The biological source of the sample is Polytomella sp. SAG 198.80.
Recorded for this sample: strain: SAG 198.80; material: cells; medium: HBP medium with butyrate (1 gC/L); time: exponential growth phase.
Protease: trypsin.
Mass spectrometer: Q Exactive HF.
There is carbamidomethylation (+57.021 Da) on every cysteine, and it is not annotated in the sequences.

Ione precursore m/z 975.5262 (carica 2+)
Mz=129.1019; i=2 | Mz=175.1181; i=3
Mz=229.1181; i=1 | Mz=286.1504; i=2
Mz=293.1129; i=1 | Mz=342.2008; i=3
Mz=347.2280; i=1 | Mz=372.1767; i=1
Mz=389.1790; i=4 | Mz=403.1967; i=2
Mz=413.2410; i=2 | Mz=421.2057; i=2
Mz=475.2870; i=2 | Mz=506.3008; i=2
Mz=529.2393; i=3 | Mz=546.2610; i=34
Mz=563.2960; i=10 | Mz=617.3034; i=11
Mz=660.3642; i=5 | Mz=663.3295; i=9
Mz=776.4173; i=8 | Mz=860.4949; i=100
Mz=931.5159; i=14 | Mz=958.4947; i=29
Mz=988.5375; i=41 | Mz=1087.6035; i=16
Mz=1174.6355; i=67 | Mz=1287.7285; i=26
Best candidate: KYELEISVGGTINAQSLK [0.99]
Chemical formula: C86H144N22O29
Calculated mass: 1949.0470 Da
Mass error: -4.7 ppm
Share of listed intensity explained: 49%
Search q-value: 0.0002
Protein match: Citrate synthase (PPAR00522_LOCUS16963, A0A7S0VEM7)
Protein positions: 43-60
Fragment assignments:
Mz=129.1019; i=2; assignment=y1-H2O | Mz=175.1181; i=3; assignment=none
Mz=229.1181; i=1; assignment=none | Mz=286.1504; i=2; assignment=none
Mz=293.1129; i=1; assignment=internal YE | Mz=342.2008; i=3; assignment=none
Mz=347.2280; i=1; assignment=y3 | Mz=372.1767; i=1; assignment=internal ELE
Mz=389.1790; i=4; assignment=none | Mz=403.1967; i=2; assignment=b3-H2O
Mz=413.2410; i=2; assignment=none | Mz=421.2057; i=2; assignment=b3
Mz=475.2870; i=2; assignment=y4 | Mz=506.3008; i=2; assignment=none
Mz=529.2393; i=3; assignment=none | Mz=546.2610; i=34; assignment=none
Mz=563.2960; i=10; assignment=none | Mz=617.3034; i=11; assignment=none
Mz=660.3642; i=5; assignment=y6 | Mz=663.3295; i=9; assignment=b5
Mz=776.4173; i=8; assignment=b6 | Mz=860.4949; i=100; assignment=none
Mz=931.5159; i=14; assignment=y9 | Mz=958.4947; i=29; assignment=none
Mz=988.5375; i=41; assignment=y10 | Mz=1087.6035; i=16; assignment=y11
Mz=1174.6355; i=67; assignment=y12 | Mz=1287.7285; i=26; assignment=y13